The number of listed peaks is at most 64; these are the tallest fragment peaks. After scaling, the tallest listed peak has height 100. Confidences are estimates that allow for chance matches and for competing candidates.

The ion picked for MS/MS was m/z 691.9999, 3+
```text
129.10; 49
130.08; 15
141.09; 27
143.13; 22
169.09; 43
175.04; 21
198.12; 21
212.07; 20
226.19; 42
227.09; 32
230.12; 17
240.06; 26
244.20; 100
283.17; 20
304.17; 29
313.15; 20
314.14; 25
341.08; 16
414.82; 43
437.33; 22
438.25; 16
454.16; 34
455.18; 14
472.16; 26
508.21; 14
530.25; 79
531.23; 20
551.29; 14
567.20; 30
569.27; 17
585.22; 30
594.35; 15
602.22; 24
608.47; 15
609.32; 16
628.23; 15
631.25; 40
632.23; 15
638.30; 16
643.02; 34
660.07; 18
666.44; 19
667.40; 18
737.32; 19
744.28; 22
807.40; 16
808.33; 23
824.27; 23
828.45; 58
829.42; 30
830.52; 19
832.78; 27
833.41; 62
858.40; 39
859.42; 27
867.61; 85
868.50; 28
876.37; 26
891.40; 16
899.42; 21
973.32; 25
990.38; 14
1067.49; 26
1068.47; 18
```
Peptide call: AASAAGAS[+79.9663]PAATPAAPESGTIPK [possible, 50%]; or AASAAGASPAAT[+79.9663]PAAPESGTIPK [possible, 45%]
Protein match: Alkyldihydroxyacetonephosphate synthase, peroxisomal (Agps, Q8C0I1)
Protein positions: 50-72
Organism: Mus musculus
Neutral mass: 2072.978 Da
Fragment annotation for the first candidate: {"y1-H2O": 129.10, "b2": 143.13, "b3-H2O": 212.07, "y2-H2O": 226.19, "b3": 230.12, "y2": 244.20, "b4-H2O": 283.17, "y8^2+": 414.82, "b11^2+": 454.16, "b8-H3PO4": 569.27, "y12^2+": 585.22, "y6": 602.22, "b9-H3PO4": 666.44, "b10-H3PO4 or b17^2+": 737.32, "y8": 828.45, "y8 isotope": 829.42, "y9": 899.42, "y11": 1067.49, "y11 isotope": 1068.47}

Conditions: The material is from Mus musculus. The sample: material: endothelial cells; extract: phosphopeptide enrichment, Fe-NTA. Acquired on Orbitrap Fusion Lumos. Fragment m/z values are accurate only to about 0.5.